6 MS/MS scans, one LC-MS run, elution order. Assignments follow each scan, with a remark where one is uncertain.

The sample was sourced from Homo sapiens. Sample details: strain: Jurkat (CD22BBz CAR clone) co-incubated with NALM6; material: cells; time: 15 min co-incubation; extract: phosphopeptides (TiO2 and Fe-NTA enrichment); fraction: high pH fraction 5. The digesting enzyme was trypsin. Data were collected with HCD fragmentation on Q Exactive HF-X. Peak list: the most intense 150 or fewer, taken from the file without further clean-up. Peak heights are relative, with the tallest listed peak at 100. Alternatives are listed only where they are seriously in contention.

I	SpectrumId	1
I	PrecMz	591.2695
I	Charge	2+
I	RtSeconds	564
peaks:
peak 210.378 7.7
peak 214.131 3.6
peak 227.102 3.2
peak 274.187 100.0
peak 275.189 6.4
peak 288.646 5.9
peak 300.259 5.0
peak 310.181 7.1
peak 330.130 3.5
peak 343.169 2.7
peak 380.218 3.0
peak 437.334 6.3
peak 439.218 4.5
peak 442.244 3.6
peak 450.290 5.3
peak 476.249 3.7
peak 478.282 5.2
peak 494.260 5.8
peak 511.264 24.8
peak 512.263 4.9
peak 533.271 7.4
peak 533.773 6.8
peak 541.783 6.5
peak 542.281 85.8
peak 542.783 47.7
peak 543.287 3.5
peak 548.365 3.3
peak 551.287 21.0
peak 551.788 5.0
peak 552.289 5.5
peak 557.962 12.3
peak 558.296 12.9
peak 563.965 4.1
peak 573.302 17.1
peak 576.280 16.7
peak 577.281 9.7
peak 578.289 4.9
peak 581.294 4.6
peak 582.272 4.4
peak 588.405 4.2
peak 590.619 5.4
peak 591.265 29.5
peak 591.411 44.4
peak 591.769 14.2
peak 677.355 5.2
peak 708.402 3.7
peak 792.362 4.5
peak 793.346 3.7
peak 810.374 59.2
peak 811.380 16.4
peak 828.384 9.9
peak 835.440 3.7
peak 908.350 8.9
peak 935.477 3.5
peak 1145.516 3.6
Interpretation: GREVS(ph)PSDVR (confidence 99%)
Peak annotations:
* 214.131 = b2
* 274.187 = y2
* 275.189 = y2 M+1
* 343.169 = b3
* 442.244 = b4
* 476.249 = y4
* 511.264 = b5-H3PO4
* 512.263 = b5-H3PO4 M+1
* 542.281 = precursor-H3PO4++
* 542.783 = precursor-H3PO4++ M+1
* 543.287 = precursor-H3PO4++ M+2
* 573.302 = y5
* 582.272 = precursor-H2O++
* 810.374 = b8-H3PO4
* 811.380 = b8-H3PO4 M+1
* 908.350 = b8

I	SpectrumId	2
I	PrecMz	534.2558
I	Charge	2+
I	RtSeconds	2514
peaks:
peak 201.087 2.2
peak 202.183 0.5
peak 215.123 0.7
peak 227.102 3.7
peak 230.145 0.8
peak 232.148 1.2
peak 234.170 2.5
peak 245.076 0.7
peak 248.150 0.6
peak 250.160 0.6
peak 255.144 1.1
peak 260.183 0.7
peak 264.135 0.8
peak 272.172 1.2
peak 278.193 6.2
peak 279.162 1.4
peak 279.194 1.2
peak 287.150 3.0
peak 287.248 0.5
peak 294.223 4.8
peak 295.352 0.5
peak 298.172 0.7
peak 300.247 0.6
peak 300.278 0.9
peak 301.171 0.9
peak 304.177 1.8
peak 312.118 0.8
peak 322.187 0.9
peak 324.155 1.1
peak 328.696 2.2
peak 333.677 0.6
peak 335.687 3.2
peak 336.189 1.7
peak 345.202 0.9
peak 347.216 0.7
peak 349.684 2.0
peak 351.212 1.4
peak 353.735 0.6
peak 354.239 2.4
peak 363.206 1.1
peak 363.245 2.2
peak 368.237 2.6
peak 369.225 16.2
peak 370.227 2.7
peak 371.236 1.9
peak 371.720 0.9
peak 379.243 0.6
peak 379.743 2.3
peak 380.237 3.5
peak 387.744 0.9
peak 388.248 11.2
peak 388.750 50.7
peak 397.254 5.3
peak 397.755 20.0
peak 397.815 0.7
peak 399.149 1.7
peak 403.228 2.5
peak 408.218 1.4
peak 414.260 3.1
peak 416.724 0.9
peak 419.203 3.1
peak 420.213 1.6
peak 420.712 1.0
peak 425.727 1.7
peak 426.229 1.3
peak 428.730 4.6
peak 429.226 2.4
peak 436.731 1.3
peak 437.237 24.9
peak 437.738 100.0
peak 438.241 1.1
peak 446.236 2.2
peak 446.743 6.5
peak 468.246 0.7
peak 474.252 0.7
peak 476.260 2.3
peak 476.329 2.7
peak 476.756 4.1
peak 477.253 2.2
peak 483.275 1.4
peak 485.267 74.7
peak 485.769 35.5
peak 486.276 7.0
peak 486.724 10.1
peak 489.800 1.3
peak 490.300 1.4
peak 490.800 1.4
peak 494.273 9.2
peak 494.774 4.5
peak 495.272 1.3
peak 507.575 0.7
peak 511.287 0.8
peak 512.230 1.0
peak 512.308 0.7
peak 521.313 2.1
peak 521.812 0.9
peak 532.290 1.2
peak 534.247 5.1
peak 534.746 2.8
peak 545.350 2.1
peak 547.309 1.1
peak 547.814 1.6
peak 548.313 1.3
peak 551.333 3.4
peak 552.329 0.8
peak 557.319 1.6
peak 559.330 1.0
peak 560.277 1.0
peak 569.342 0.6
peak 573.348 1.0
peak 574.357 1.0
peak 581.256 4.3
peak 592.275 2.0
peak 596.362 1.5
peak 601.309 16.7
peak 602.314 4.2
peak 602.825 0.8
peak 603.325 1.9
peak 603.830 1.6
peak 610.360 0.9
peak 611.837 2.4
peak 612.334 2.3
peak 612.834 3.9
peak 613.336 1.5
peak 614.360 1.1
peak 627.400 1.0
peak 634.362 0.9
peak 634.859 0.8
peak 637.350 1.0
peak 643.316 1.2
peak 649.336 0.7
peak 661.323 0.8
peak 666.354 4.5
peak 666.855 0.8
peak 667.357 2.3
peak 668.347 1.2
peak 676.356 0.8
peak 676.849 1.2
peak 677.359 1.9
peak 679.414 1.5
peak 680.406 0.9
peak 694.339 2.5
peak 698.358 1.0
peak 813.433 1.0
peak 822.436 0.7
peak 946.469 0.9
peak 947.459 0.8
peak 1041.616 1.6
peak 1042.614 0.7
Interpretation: FRDLS(ph)PPR (confidence 99%)
Peak annotations:
* 255.144 = y2-NH3
* 272.172 = y2
* 287.150 = b2-NH3
* 304.177 = b2
* 349.684 = b6-H3PO4++
* 351.212 = y3-H2O
* 369.225 = y3
* 370.227 = y3 M+1
* 419.203 = b3
* 485.267 = precursor-H3PO4++
* 485.769 = precursor-H3PO4++ M+1
* 532.290 = b4
* 551.333 = y5-H3PO4
* 601.309 = b5-H3PO4
* 602.314 = b5-H3PO4 M+1
* 666.354 = y6-H3PO4
* 667.357 = y6-H3PO4 M+1
* 698.358 = b6-H3PO4

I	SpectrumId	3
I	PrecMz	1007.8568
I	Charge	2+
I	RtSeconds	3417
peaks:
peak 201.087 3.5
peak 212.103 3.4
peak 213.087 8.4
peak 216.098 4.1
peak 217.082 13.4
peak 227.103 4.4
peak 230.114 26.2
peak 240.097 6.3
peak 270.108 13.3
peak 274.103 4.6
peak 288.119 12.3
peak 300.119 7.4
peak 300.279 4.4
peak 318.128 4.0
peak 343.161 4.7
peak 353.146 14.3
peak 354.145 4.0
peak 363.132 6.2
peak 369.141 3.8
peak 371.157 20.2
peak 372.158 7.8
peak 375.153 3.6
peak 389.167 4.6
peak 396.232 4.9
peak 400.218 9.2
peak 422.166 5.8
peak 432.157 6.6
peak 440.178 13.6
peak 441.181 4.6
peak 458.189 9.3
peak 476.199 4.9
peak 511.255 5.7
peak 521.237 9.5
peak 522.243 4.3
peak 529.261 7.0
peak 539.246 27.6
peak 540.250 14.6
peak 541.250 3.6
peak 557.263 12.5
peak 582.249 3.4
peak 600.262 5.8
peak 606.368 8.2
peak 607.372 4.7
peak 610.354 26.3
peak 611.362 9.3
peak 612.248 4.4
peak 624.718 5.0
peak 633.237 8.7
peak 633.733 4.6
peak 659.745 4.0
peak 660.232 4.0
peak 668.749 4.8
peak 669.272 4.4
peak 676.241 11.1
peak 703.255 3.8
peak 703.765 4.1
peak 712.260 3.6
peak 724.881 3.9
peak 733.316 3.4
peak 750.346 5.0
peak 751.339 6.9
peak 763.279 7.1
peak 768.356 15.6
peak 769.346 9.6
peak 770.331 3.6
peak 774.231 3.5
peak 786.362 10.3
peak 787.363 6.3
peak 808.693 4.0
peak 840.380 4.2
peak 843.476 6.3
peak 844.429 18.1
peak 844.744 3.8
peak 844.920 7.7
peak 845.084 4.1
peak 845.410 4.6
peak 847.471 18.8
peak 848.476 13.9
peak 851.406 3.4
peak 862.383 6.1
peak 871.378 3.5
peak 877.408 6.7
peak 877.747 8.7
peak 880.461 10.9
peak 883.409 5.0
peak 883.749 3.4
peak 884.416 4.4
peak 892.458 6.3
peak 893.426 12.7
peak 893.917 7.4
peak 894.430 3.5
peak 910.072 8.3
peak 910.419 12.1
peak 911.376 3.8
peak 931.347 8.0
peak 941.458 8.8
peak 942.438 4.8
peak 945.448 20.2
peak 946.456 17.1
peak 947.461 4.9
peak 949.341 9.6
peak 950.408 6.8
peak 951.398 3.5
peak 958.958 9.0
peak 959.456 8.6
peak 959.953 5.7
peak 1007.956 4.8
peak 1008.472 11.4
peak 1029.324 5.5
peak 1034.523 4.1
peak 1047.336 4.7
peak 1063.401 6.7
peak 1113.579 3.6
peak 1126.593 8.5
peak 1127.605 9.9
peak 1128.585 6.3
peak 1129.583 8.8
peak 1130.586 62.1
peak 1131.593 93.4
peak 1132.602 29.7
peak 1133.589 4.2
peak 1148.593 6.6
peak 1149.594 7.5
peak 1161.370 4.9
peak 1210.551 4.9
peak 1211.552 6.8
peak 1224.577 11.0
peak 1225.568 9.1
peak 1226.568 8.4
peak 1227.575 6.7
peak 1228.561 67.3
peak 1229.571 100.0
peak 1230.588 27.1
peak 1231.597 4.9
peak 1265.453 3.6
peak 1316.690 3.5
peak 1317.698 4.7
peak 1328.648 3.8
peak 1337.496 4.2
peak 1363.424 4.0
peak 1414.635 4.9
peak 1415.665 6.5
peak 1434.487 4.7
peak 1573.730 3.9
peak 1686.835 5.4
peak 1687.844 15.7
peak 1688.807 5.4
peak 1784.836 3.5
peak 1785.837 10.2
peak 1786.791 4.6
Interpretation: SGAM(ox)S(ph)PM(ox)SWNSDASTSEAS (confidence 75%); SGAM(ox)SPM(ox)S(ph)WNSDASTSEAS (confidence 15%)
Positional isomers that this scan does not fully resolve.
Peak annotations for the first candidate:
* 216.098 = b3
* 288.119 = y3-H2O
* 363.132 = b4
* 375.153 = y4-H2O
* 432.157 = b5-H3PO4
* 476.199 = y5-H2O
* 676.241 = b7-H3PO4
* 763.279 = b8-H3PO4
* 774.231 = b7
* 949.341 = b9-H3PO4
* 1029.324 = b9-H2O
* 1047.336 = b9
* 1063.401 = b10-H3PO4
* 1161.370 = b10
* 1265.453 = b12-H3PO4
* 1363.424 = b12
* 1434.487 = b13

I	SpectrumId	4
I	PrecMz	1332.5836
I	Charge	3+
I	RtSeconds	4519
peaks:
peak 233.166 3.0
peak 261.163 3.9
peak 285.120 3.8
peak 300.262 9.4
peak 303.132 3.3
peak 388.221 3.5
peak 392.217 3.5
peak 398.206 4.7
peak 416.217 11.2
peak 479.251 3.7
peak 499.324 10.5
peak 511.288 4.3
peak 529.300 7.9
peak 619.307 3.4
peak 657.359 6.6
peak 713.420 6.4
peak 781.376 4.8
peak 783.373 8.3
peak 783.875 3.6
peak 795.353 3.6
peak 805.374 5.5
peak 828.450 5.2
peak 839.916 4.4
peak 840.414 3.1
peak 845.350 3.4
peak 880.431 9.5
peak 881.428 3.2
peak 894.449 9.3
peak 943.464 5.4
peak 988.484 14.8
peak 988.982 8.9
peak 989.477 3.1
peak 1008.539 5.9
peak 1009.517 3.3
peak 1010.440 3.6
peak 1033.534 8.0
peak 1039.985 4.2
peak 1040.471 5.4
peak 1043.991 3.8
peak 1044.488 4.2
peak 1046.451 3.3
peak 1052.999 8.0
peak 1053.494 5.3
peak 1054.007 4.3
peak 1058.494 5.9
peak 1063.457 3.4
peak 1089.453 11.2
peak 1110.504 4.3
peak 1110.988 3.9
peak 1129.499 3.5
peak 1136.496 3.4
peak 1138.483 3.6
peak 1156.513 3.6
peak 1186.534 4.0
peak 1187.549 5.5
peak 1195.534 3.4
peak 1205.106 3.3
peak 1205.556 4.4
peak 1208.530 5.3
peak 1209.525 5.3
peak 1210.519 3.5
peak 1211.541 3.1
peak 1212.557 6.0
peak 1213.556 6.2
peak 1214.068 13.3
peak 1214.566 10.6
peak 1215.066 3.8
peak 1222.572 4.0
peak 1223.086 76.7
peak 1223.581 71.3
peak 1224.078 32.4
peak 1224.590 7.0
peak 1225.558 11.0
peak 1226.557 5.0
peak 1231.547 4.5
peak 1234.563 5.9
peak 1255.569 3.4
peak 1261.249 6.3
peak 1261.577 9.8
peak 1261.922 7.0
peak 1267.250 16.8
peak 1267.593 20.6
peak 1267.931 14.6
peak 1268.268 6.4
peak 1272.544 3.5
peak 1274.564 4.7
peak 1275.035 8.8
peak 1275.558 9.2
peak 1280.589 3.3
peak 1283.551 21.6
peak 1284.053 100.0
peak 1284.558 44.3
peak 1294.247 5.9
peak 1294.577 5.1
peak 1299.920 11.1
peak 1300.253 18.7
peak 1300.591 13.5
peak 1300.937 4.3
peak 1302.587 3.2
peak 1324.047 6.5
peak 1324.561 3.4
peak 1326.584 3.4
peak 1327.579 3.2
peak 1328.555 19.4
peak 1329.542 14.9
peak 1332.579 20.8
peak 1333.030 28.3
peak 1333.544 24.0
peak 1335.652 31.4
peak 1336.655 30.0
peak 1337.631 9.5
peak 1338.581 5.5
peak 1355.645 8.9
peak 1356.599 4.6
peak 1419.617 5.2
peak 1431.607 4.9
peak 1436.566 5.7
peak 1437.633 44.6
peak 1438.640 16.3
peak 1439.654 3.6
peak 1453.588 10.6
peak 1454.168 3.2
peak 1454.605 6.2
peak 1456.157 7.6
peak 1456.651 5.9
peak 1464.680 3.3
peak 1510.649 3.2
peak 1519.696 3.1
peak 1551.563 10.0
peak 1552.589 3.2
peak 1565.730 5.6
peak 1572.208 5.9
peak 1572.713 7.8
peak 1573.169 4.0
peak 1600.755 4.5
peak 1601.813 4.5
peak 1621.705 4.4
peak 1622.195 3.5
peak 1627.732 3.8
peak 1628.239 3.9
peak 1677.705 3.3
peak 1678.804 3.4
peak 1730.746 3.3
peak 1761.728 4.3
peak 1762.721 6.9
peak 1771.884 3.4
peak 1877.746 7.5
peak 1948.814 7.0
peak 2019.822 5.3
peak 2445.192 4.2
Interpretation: SGSALLQS(ph)QSS(ph)TEDPKDEPAELKPDSEDLSSQSSASK (confidence 25%); SGSALLQS(ph)QS(ph)STEDPKDEPAELKPDSEDLSSQSSASK (confidence 25%); SGSALLQSQS(ph)S(ph)TEDPKDEPAELKPDSEDLSSQSSASK (confidence 20%); SGSALLQS(ph)QSST(ph)EDPKDEPAELKPDSEDLSSQSSASK (confidence 10%)
Positional isomers that this scan does not fully resolve.
Peak annotations for the first candidate:
* 285.120 = b4-H2O
* 303.132 = b4
* 388.221 = a5
* 392.217 = y4
* 398.206 = b5-H2O
* 416.217 = b5
* 479.251 = y5
* 511.288 = b6-H2O
* 529.300 = b6
* 657.359 = b7
* 781.376 = y8
* 783.373 = y15++
* 783.875 = y15++ M+1
* 839.916 = y16++
* 840.414 = y16++ M+1
* 894.449 = y9
* 988.484 = y19++
* 988.982 = y19++ M+1
* 989.477 = y19++ M+2
* 1010.440 = b19-H3PO4++
* 1043.991 = y20-H2O++
* 1044.488 = y20-H2O++ M+1
* 1052.999 = y20++
* 1053.494 = y20++ M+1
* 1110.504 = y21++
* 1208.530 = y12-NH3
* 1209.525 = b12-H3PO4
* 1210.519 = b12-H3PO4 M+1
* 1214.068 = y23-H2O++
* 1214.566 = y23-H2O++ M+1
* 1215.066 = y23-H2O++ M+2
* 1223.086 = y23++
* 1223.581 = y23++ M+1
* 1224.078 = y23++ M+2
* 1225.558 = y12
* 1226.557 = y12 M+1
* 1280.589 = y24++
* 1284.558 = y35+++
* 1299.920 = precursor-H3PO4+++
* 1300.253 = precursor-H3PO4+++ M+1
* 1300.591 = precursor-H3PO4+++ M+2
* 1300.937 = precursor-H3PO4+++ M+3
* 1326.584 = precursor-H2O+++
* 1328.555 = b24++
* 1332.579 = precursor+++
* 1338.581 = b13-H3PO4
* 1419.617 = y14-H2O
* 1436.566 = b13
* 1437.633 = y14
* 1438.640 = y14 M+1
* 1439.654 = y14 M+2
* 1453.588 = b14-H3PO4
* 1551.563 = b14
* 1565.730 = y15
* 1678.804 = y16
* 2019.822 = b19-H3PO4
* 2445.192 = y23

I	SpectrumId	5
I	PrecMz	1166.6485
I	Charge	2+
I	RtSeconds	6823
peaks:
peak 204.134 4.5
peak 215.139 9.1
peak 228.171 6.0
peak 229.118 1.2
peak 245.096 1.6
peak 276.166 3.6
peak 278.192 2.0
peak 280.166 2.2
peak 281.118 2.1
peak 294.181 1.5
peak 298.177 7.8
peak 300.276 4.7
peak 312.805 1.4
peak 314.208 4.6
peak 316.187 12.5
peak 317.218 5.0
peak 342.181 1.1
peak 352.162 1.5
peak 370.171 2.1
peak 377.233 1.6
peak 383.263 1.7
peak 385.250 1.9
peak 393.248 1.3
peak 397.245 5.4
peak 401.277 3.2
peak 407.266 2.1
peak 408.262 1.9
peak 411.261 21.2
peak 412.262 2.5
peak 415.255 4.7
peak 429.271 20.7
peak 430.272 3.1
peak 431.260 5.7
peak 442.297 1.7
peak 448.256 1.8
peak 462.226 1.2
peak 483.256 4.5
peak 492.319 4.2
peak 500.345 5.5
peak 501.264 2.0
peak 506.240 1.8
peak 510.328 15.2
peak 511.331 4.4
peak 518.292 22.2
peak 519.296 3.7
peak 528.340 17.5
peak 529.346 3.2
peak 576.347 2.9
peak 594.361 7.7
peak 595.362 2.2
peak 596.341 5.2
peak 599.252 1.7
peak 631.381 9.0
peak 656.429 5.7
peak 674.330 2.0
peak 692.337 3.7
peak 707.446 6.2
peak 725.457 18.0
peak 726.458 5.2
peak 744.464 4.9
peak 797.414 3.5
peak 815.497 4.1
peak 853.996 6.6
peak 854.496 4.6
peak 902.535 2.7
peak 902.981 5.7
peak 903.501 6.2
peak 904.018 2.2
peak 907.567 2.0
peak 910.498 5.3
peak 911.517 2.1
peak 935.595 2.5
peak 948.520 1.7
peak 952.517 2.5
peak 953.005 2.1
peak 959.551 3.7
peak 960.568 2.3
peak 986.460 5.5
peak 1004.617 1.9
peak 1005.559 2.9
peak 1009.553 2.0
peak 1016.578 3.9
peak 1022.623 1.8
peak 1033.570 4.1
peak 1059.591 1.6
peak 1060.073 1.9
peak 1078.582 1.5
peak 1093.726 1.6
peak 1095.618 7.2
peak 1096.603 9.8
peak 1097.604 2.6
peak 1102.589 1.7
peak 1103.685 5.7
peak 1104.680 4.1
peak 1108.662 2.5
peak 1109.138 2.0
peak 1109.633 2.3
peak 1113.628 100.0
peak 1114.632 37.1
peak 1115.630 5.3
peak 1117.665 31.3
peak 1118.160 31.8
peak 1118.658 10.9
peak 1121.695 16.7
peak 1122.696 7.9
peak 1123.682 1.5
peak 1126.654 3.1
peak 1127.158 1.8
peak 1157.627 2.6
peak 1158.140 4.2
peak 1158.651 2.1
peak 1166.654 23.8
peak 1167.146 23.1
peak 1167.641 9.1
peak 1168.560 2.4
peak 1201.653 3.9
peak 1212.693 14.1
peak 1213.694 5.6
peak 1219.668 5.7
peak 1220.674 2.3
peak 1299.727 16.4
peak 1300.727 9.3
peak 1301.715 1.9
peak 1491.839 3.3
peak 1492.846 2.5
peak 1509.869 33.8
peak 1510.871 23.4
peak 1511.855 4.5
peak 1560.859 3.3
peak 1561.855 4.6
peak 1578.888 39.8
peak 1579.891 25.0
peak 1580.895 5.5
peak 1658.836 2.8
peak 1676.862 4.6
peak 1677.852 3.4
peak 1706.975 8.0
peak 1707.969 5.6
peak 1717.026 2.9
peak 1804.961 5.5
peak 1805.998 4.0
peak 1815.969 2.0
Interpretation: TITLVKS(ph)PISVPGGSALISNLGK (confidence 99%)
Peak annotations:
* 204.134 = y2
* 215.139 = b2
* 228.171 = internal VK
* 298.177 = b3-H2O
* 314.208 = internal TLV
* 316.187 = b3
* 317.218 = y3
* 370.171 = internal PGGSA
* 397.245 = internal PISV
* 401.277 = a4
* 411.261 = b4-H2O
* 412.262 = b4-H2O M+1
* 429.271 = b4
* 430.272 = b4 M+1
* 431.260 = y4
* 483.256 = internal PGGSAL
* 500.345 = a5
* 501.264 = y5-NH3
* 506.240 = internal KS(ph)PI
* 510.328 = b5-H2O
* 511.331 = b5-H2O M+1
* 518.292 = y5
* 519.296 = y5 M+1
* 528.340 = b5
* 529.346 = b5 M+1
* 631.381 = y6
* 656.429 = b6
* 725.457 = b7-H3PO4
* 726.458 = b7-H3PO4 M+1
* 744.464 = y7
* 815.497 = y8
* 853.996 = y18-H3PO4++
* 854.496 = y18-H3PO4++ M+1
* 902.535 = y9
* 902.981 = y18++
* 935.595 = b9-H3PO4
* 952.517 = y19++
* 959.551 = y10
* 1016.578 = y11
* 1022.623 = b10-H3PO4
* 1033.570 = b9
* 1059.591 = y21++
* 1095.618 = y12-H2O
* 1096.603 = y12-NH3
* 1097.604 = y12-NH3 M+1
* 1102.589 = b10-H2O
* 1113.628 = y12
* 1114.632 = y12 M+1
* 1115.630 = y12 M+2
* 1117.665 = precursor-H3PO4++
* 1118.160 = precursor-H3PO4++ M+1
* 1118.658 = precursor-H3PO4++ M+2
* 1121.695 = b11-H3PO4
* 1122.696 = b11-H3PO4 M+1
* 1158.140 = precursor-NH3++
* 1158.651 = precursor-NH3++ M+1
* 1166.654 = precursor++
* 1167.146 = precursor++ M+1
* 1167.641 = precursor++ M+2
* 1201.653 = b11-H2O
* 1212.693 = y13
* 1213.694 = y13 M+1
* 1219.668 = b11
* 1220.674 = b11 M+1
* 1299.727 = y14
* 1300.727 = y14 M+1
* 1491.839 = y16-H2O
* 1492.846 = y16-H2O M+1
* 1509.869 = y16
* 1510.871 = y16 M+1
* 1578.888 = y17-H3PO4
* 1579.891 = y17-H3PO4 M+1
* 1580.895 = y17-H3PO4 M+2
* 1658.836 = y17-H2O
* 1676.862 = y17
* 1677.852 = y17 M+1
* 1706.975 = y18-H3PO4
* 1707.969 = y18-H3PO4 M+1
* 1717.026 = b18-H3PO4
* 1804.961 = y18

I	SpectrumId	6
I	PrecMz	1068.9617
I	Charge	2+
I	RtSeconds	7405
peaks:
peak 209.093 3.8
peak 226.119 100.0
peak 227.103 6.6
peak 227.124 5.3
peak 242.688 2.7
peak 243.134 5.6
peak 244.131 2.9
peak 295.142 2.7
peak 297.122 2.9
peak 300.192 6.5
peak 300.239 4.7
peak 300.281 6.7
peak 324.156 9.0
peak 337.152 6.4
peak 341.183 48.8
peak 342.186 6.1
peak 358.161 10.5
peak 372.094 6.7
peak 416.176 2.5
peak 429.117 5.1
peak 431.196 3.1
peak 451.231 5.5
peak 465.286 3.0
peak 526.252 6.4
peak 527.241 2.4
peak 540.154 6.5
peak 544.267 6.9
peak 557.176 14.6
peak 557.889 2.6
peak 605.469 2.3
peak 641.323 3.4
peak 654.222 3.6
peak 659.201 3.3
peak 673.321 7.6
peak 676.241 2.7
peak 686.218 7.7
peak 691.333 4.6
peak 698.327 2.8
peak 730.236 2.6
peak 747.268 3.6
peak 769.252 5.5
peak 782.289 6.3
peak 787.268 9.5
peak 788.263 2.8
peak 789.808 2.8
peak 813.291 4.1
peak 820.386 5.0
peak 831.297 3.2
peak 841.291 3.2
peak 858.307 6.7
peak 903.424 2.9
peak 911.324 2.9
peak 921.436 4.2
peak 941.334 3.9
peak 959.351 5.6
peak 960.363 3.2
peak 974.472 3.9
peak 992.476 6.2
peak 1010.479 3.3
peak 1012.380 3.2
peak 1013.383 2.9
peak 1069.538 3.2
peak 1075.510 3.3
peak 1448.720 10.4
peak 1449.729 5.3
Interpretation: SVLEDFFTAT(ph)EGQYQPQP (confidence 40%); SVLEDFFT(ph)ATEGQYQPQP (confidence 25%); SVLEDFFTATEGQY(ph)QPQP (confidence 25%)
Positional isomers that this scan does not fully resolve.
Peak annotations for the first candidate:
* 226.119 = y2-H2O
* 227.103 = y2-NH3
* 227.124 = y2-H2O M+1
* 244.131 = y2
* 300.192 = b3
* 324.156 = y3-NH3
* 341.183 = y3
* 342.186 = y3 M+1
* 358.161 = internal LED
* 451.231 = y4-H2O
* 526.252 = b5-H2O
* 544.267 = b5
* 673.321 = b6-H2O
* 691.333 = b6
* 820.386 = b7-H2O
* 921.436 = b8-H2O
* 992.476 = b9-H2O
* 1010.479 = b9